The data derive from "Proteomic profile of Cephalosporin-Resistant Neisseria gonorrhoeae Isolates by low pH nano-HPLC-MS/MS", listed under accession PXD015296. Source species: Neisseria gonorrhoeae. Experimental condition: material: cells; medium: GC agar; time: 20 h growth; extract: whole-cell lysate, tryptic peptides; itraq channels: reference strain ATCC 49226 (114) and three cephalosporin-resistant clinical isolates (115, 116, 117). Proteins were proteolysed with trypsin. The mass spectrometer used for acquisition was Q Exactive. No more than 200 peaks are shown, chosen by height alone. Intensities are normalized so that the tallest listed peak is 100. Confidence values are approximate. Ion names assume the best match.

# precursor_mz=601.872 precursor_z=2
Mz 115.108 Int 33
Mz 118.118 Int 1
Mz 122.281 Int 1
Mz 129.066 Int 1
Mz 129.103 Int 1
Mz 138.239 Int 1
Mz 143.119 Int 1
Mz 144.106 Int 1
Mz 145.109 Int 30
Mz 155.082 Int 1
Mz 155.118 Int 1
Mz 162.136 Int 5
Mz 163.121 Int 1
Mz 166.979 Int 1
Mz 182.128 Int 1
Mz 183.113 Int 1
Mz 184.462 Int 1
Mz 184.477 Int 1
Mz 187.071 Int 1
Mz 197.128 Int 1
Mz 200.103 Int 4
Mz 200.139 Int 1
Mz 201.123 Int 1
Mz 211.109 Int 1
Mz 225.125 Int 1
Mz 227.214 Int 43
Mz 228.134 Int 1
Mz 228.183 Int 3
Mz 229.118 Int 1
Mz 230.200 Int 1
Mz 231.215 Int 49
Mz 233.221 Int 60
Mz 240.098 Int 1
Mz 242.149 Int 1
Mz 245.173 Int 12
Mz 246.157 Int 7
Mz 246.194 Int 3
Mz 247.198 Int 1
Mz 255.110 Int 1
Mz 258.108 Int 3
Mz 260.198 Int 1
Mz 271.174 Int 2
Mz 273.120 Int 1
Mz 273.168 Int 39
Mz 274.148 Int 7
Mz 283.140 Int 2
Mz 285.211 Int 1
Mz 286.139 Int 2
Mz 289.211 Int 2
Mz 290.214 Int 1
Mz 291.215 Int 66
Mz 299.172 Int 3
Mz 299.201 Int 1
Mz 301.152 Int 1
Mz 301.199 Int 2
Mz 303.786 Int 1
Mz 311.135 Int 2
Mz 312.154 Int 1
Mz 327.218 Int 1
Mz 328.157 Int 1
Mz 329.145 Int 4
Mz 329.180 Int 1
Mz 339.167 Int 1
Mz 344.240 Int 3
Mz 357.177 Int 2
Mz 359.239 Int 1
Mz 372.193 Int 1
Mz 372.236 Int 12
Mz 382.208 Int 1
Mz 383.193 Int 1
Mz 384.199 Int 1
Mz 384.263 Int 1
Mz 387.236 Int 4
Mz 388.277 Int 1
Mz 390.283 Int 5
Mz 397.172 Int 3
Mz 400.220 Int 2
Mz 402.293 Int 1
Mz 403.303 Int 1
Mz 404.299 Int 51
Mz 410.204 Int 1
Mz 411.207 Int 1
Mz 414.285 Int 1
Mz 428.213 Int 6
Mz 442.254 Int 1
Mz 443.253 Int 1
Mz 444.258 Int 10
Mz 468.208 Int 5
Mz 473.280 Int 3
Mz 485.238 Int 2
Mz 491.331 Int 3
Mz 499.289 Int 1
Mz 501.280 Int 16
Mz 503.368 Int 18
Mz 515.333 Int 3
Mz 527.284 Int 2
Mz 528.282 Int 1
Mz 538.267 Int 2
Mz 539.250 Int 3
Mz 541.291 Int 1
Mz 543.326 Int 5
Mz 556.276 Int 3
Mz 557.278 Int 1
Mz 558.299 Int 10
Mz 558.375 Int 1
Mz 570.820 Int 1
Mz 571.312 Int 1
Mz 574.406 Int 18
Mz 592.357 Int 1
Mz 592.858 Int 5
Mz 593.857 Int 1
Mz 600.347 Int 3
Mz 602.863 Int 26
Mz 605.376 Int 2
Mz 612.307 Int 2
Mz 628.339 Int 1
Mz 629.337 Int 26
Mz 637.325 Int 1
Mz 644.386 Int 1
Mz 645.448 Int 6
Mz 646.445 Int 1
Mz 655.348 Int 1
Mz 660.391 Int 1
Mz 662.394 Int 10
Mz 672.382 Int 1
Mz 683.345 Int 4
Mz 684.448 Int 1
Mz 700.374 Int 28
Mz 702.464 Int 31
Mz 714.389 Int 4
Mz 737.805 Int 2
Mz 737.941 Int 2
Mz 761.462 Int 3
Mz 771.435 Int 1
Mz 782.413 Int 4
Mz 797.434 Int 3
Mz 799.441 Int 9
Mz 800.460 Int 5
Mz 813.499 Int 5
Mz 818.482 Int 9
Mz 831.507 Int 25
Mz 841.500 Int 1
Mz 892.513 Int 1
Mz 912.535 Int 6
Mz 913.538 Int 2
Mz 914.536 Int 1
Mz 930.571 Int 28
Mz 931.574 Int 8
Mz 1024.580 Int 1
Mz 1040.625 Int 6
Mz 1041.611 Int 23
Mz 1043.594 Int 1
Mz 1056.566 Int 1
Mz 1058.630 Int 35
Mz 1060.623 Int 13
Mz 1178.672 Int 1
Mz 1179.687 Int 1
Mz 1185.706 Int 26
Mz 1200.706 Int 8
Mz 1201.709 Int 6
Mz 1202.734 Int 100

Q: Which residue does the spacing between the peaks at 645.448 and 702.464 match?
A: The separation is 57.016, consistent with glycine (G) at residue mass 57.021.

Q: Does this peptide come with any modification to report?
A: Yes, this peptide has an iTRAQ 4-plex tag on the N-terminus and an iTRAQ 4-plex tag on K9.

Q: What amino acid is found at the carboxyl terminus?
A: Lysine, written K.

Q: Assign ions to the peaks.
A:
y1 +K(itraq4) 291.215
y2 +L 404.299
y3 +V 503.368
y4 +A 574.406
y5 +A 645.448
y6 +G 702.464
y7 +E 831.507
y8 +V 930.571
b1 +(itraq4)-Q 273.168
b2 +V 372.236
b3 +E 501.280
b4 +G 558.299
b5 +A 629.337
b6 +A 700.374
b7 +V 799.441
b8 +L 912.535
y7-18 813.499
b5-17 612.307
b6-17 683.345
b7-17 782.413
a1 245.173
a2 344.240
a3 473.280
a6 672.382
precursor 1202.734
internal-GA 129.066
internal-EG 187.071
internal-GAA 200.103
internal-VE-28 201.123
internal-VE-18 211.109
internal-VE 229.118
internal-EGA-18 240.098
internal-AAV 242.149
internal-EGA 258.108
internal-VEG 286.139
internal-GAAV 299.172
internal-EGAA 329.145
internal-VEGA 357.177
cleaved tag 145.109
reporter 115.108
b8 isotope 913.538
b8 2nd isotope 914.536

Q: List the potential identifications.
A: (itraq4)-QVEGAAVLK(itraq4) (firm, 99%)
Probably co-isolated: (itraq4)-ELGVGNTVK(itraq4) (2+, m/z 602.86): b2 387.236, y2 390.283, b3 444.258, y3 491.331, b4 543.326, b5 600.347, y4 605.376, y5 662.394, b6 714.389, y6 761.462, y7 818.482, y8 931.574